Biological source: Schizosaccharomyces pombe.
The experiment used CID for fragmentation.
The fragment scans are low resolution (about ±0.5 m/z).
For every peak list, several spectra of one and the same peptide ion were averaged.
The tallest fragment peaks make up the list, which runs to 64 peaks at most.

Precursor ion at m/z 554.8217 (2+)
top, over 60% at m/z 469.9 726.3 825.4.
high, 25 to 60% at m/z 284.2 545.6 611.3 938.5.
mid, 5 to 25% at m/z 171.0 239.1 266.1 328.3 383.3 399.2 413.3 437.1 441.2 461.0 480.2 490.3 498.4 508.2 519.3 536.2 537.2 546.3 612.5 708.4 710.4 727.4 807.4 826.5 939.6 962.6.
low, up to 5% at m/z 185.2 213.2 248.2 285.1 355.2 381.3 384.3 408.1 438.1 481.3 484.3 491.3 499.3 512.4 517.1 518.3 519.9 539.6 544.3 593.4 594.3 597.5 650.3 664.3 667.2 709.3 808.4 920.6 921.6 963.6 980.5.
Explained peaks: y3 at 399.2, y5 at 611.3, y6 at 726.3, y7 at 825.4, y8 at 938.5, y8^2+ at 469.9, y9^2+ at 519.3, b2 at 171.0, b4 at 383.3, b7 at 710.4, b9 at 962.6, y6-18 at 708.4, a4 at 355.2, y2-18 or b3-18 at 266.1, b3 or y2 at 284.2, b5 or y4 at 498.4, b8-18 or y7-18 at 807.4, precursor-18^2+ at 545.6, y6 isotope at 727.4, y7 isotope at 826.5, y8 isotope at 939.6, b9 isotope at 963.6
Assignment: AVIVDIVDHK [firm]
Mods: none
Calculated monoisotopic mass: 1107.6288 Da
Explained intensity: 69%
Backbone bonds with an ion: 7 of 9
Protein match: Large ribosomal subunit protein eL14 (rpl14, O94238)
Protein positions: 26-35
Organism: Schizosaccharomyces pombe
Order not shown by the fragments: I6-V7, D8-H9